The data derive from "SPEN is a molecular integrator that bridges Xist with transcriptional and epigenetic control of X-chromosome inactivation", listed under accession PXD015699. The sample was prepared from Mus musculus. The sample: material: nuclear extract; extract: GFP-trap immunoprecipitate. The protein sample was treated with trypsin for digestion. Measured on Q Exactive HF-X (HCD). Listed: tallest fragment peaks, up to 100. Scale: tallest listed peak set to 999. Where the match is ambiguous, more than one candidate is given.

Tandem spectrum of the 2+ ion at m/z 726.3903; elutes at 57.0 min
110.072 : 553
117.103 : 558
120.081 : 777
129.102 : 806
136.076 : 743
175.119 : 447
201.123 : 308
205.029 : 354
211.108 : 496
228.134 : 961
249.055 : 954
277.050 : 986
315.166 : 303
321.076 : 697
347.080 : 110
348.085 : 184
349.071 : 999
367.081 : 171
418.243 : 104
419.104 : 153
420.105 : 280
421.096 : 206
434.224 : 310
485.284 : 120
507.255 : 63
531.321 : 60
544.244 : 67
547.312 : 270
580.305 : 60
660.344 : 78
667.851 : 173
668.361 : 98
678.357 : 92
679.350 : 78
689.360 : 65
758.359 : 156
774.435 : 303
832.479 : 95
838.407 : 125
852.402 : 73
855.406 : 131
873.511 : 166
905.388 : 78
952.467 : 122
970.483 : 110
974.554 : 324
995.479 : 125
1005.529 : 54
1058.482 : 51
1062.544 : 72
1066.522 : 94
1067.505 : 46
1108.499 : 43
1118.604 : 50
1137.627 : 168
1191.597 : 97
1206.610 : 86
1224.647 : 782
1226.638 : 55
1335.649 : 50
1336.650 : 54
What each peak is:
| m/z | ion |
|---|---|
| 129.102 | y1-H2O |
| 136.076 | imm(Y) |
| 211.108 | b2-NH3 |
| 228.134 | b2 |
| 315.166 | b3 |
| 434.224 | y4 |
| 547.312 | y5 |
| 660.344 | b6-H2O |
| 667.851 | y12-H2O^2 |
| 678.357 | b6 |
| 774.435 | y7 |
| 873.511 | y8 |
| 974.554 | y9 |
| 1137.627 | y10 |
| 1224.647 | y11 |
Sequences that fit:
1. VQSYTVNILGETK (0.99)
Chemical formula: C64H106N16O22
Precursor mass error: -0.5 ppm
Intensity explained: 37%
Bond coverage: 7 of 12
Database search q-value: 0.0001
Protein's organism: Mus musculus
Observed mass: 1450.766 Da